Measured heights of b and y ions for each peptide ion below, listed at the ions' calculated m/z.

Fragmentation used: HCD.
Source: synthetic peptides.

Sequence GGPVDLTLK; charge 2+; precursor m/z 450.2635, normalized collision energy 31
115.050 11 = b2, 147.113 18 = y1, 212.103 13 = b3, 260.197 8 = y2, 295.181 1 = y5^2, 311.171 2 = b4, 344.716 1 = y6^2, 361.245 7 = y3, 393.242 100 = y7^2, 421.753 5 = y8^2,
426.198 1 = b5, 474.329 10 = y4, 539.282 1 = b6, 589.356 47 = y5, 688.424 33 = y6, 753.414 1 = b8, 785.477 11 = y7, 842.498 1 = y8

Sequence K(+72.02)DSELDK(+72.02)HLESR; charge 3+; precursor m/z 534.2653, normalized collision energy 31
175.119 16 = y1, 262.151 19 = y2, 316.150 20 = b2, 321.172 12 = y5^2, 391.194 17 = y3, 403.182 7 = b3, 421.230 42 = y6^2, 478.743 11 = y7^2, 504.278 31 = y4, 532.225 2 = b4,
535.285 100 = y8^2, 549.259 3 = b8^2, 599.807 5 = y9^2, 605.801 3 = b9^2, 641.337 25 = y5, 643.323 47 = y10^2, 645.309 3 = b5, 670.322 1 = b10^2, 700.836 23 = y11^2, 713.838 1 = b11^2,
760.336 3 = b6, 841.453 8 = y6, 956.480 9 = y7, 960.452 1 = b7, 1069.564 4 = y8, 1198.606 1 = y9

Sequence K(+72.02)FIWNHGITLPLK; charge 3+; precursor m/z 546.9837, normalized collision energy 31
147.113 92 = y1, 260.197 12 = y2, 348.192 100 = b2, 357.250 51 = y3, 371.247 22 = y7^2, 439.777 16 = y8^2, 461.276 79 = b3, 470.334 7 = y4, 478.243 13 = b7^2, 496.798 16 = y9^2,
571.381 7 = y5, 585.309 2 = b9^2, 589.838 47 = y10^2, 641.851 2 = b10^2, 646.380 53 = y11^2, 684.465 7 = y6, 719.914 37 = y12^2, 741.487 26 = y7, 761.398 4 = b5, 878.546 7 = y8,
992.589 7 = y9, 1068.562 4 = b8, 1169.610 11 = b9, 1178.668 5 = y10

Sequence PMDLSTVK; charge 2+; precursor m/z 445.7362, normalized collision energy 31
147.113 88 = y1, 229.101 21 = b2, 246.181 17 = y2, 344.127 33 = b3, 347.229 9 = y3, 434.261 19 = y4, 457.212 8 = b4, 544.244 8 = b5, 547.345 17 = y5, 662.372 95 = y6,
793.412 100 = y7

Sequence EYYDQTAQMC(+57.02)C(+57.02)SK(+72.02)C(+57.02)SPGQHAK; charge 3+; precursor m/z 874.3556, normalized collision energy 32
147.113 18 = y1, 218.150 52 = y2, 293.113 76 = b2, 319.174 3 = y6^2, 355.209 34 = y3, 362.690 3 = y7^2, 456.177 8 = b3, 483.267 10 = y4, 540.289 24 = y5, 571.203 7 = b4,
637.342 100 = y6, 699.262 5 = b5, 724.374 53 = y7, 811.831 5 = y13^2, 871.347 8 = b7, 1922.798 9 = y16

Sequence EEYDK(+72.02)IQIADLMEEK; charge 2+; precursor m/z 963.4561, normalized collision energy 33
147.113 22 = y1, 259.092 79 = b2, 276.155 38 = y2, 405.198 38 = y3, 422.156 9 = b3, 536.238 52 = y4, 649.323 65 = y5, 737.299 25 = b5, 764.349 58 = y6, 835.387 100 = y7,
850.383 7 = b6, 948.471 76 = y8, 1076.529 100 = y9, 1189.613 72 = y10, 1389.729 15 = y11, 1504.756 16 = y12

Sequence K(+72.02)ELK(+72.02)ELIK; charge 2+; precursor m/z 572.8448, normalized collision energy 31
147.113 71 = y1, 260.197 53 = y2, 330.166 19 = b2, 373.281 46 = y3, 386.708 1 = b5^2, 408.265 1 = y6^2, 443.250 24 = b3, 643.366 2 = b4, 772.409 2 = b5, 815.524 100 = y6,
885.493 3 = b6, 944.566 1 = y7, 998.577 1 = b7

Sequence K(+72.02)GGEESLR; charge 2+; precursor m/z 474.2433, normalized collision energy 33
175.119 77 = y1, 258.145 3 = b2, 287.129 3 = b5^2, 288.203 60 = y2, 315.166 17 = b3, 375.235 3 = y3, 504.278 77 = y4, 633.320 100 = y5

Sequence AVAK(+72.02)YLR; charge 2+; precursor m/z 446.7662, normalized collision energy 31
171.113 38 = b2, 175.119 23 = y1, 242.150 5 = b3, 288.203 10 = y2, 303.168 1 = b5^2, 326.195 5 = y4^2, 361.713 10 = y5^2, 411.248 4 = y6^2, 442.266 2 = b4, 451.266 28 = y3,
605.329 1 = b5, 651.382 21 = y4, 722.420 100 = y5, 821.488 2 = y6

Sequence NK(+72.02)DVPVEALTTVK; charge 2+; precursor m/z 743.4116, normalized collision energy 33
147.113 22 = y1, 246.181 4 = y2, 315.166 72 = b2, 347.229 7 = y3, 430.193 77 = b3, 448.277 16 = y4, 463.235 1 = b8^2, 479.284 4 = y9^2, 529.262 11 = b4, 561.361 7 = y5,
632.398 10 = y6, 686.390 3 = y12^2, 725.383 2 = b6, 761.440 9 = y7, 860.509 9 = y8, 957.562 100 = y9, 1056.630 14 = y10, 1171.657 27 = y11